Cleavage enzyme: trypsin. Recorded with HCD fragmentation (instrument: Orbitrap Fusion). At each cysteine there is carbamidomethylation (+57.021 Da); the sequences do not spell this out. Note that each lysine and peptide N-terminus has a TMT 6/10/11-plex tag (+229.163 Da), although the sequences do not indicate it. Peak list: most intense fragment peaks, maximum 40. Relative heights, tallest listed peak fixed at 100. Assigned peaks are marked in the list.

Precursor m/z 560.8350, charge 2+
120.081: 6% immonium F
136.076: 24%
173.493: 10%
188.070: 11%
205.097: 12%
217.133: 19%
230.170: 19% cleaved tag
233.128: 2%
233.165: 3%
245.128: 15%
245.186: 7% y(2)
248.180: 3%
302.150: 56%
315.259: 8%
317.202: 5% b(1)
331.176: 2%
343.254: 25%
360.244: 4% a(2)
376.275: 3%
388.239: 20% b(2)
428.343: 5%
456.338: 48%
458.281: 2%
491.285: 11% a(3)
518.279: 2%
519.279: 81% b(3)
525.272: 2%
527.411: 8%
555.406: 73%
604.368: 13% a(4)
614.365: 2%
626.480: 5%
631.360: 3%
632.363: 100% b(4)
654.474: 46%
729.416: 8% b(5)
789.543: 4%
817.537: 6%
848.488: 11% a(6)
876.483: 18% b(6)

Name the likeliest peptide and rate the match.
SAMIPFIL
Confidence: 0.99

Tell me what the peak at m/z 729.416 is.
Peak m/z 729.416 -> b(5): the first 5 residues (SAMIP), charge 1+.

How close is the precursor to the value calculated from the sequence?
Theory gives m/z 560.8355; the error is then -0.9 ppm.

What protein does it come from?
Trans-2,3-enoyl-CoA reductase-like (TECRL, A0A8D1T8H0), residues 356 to 363; number of other genes with the same peptide: 1.